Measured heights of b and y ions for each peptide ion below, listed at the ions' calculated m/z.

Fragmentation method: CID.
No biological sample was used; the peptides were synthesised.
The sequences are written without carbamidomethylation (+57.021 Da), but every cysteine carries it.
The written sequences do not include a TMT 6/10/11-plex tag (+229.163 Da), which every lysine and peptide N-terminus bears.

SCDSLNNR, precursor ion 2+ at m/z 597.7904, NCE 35
175.119 4 y1+
289.162 4 y2+
317.202 6 b1+
359.678 2 y6++
403.205 3 y3+
439.693 1 y7++
477.233 5 b2+
516.289 7 y4+
592.260 100 b3+
603.321 36 y5+
679.292 9 b4+
718.348 5 y6+
792.376 18 b5+
878.378 8 y7+
906.419 8 b6+
1020.462 15 b7+